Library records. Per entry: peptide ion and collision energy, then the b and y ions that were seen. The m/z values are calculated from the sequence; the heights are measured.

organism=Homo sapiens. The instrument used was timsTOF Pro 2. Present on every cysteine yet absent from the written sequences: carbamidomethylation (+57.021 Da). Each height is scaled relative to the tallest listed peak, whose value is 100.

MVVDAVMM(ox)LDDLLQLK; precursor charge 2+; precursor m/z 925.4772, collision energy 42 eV
231.116 86 b2
260.197 86 y2
330.185 67 b3
388.255 70 y3
445.212 75 b4
501.340 41 y4
516.249 66 b5
614.424 35 y5
615.317 100 b6
729.451 46 y6
746.358 64 b7
844.477 70 y7
893.393 51 b8
957.562 20 y8
1006.477 14 b9
1104.597 70 y9
1121.504 42 b10
1235.637 79 y10
1334.706 45 y11
1349.615 60 b12
1405.743 54 y12
1520.770 52 y13

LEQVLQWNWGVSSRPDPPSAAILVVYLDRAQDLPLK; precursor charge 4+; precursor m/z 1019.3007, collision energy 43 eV
371.193 81 b3
470.261 66 b4
470.334 51 y4
470.782 100 y8++
583.345 33 b5
666.370 42 y11++
711.404 63 b6
897.483 25 b7
948.474 43 b16++
949.559 42 y17++
1011.526 52 b8
1045.526 75 b18++
1090.128 79 y20++
1197.605 35 b9
1216.621 40 b22++
1453.764 35 b26++

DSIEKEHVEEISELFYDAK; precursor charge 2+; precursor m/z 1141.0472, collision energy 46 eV
445.193 90 b4
496.240 68 y4
839.389 84 b7
885.435 100 y7
938.458 41 b8
1214.594 69 y10
1343.637 66 y11

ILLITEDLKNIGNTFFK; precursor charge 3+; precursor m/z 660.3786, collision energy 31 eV
227.175 17 b2
294.181 12 y2
340.259 22 b3
441.250 14 y3
453.344 20 b4
534.795 12 y9++
542.297 13 y4
554.391 9 b5
577.345 16 b10++
591.338 28 y10++
648.851 15 y11++
656.340 11 y5
662.398 6 b12++
713.362 29 y6
713.372 31 y12++
763.896 58 y13++
798.461 12 b7
820.438 77 y14++
826.446 10 y7
876.980 100 y15++
911.545 11 b8
933.522 45 y16++
940.489 19 y8
1068.584 12 y9
1153.683 2 b10
1181.668 21 y10
1526.785 4 y13

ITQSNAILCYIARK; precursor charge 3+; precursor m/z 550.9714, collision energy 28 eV
215.139 28 b2
303.214 20 y2
374.251 48 y3
405.718 36 y6++
430.230 20 b4
462.260 35 y7++
487.335 30 y4
518.802 32 y8++
544.273 27 b5
554.321 23 y9++
611.342 30 y10++
615.310 65 b6
650.398 52 y5
654.858 83 y11++
718.888 52 y12++
728.394 22 b7
752.901 81 b13++
769.411 58 y13++
810.429 64 y6
841.478 31 b8
923.513 100 y7
1001.508 9 b9
1036.597 47 y8
1107.634 14 y9
1221.677 11 y10
1308.709 11 y11

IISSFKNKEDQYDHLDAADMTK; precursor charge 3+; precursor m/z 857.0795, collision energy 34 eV
501.240 34 y9++
548.308 55 b5
581.809 73 b10++
636.302 58 y6
645.838 42 b11++
704.314 13 y12++
784.883 69 b13++
853.413 58 b14++
909.955 69 b15++
947.418 100 y16++
1001.472 64 y9
1047.583 20 b9
1096.019 46 b19++
1128.516 58 y19++
1172.031 54 y20++
1212.063 60 b21++

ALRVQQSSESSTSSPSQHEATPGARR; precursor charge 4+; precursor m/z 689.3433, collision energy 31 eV
341.230 38 b3
568.357 52 b5
637.820 88 b12++
653.834 94 y12++
783.447 56 b7
791.390 78 y15++
878.422 100 y17++
1086.554 73 b10
1173.586 66 b11

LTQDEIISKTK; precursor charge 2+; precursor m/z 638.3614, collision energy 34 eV
463.287 68 y4
576.372 65 y5
587.267 49 b5
689.456 48 y6
818.498 67 y7
933.525 100 y8
1061.584 7 y9
1129.610 63 b10

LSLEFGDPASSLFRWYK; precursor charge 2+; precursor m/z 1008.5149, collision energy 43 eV
310.176 45 y2
443.250 89 b4
590.318 93 b5
647.340 28 b6
652.357 100 y4
762.367 77 b7
999.541 31 y7
1086.573 10 y8
1254.663 58 y10
1364.673 43 b13
1369.690 46 y11
1520.774 55 b14

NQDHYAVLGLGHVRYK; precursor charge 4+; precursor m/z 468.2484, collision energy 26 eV
310.176 36 y2
351.706 39 y5++
358.136 42 b3
380.217 50 y6++
436.759 43 y7++
465.269 100 y8++
466.277 64 y3
495.195 36 b4
499.738 17 b9++
521.811 44 y9++
565.346 26 y4
571.346 48 y10++
606.864 34 y11++
658.258 18 b5
688.396 60 y12++
702.405 44 y5
729.295 22 b6
759.426 41 y6
872.510 23 y7
929.532 27 y8
941.448 4 b8
1042.616 19 y9

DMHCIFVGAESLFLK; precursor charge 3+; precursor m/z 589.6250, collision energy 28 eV
260.197 34 y2
404.234 43 y7++
482.279 55 y9++
580.747 50 b10++
607.381 49 y5
657.248 37 b5
736.424 55 y6
804.317 100 b6
807.461 36 y7
864.483 25 y8
903.385 41 b7
963.551 34 y9

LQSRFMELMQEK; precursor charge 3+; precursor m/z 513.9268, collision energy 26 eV
324.673 87 y5++
404.214 72 y3
535.254 49 y4
649.815 100 y10++
713.844 26 y11++
777.381 58 y6
892.435 15 b7
1055.490 56 y8

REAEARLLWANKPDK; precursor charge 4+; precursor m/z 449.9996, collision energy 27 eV
301.169 26 y5++
336.687 29 y6++
357.188 30 b3
359.193 40 y3
413.730 28 b7++
429.727 30 y7++
470.272 27 b8++
486.231 43 b4
557.268 20 b5
563.312 100 b9++
598.830 40 b10++
601.330 22 y5
655.852 85 b11++
656.380 33 y11++
672.367 23 y6
719.899 29 b12++
826.453 14 b7
858.447 23 y7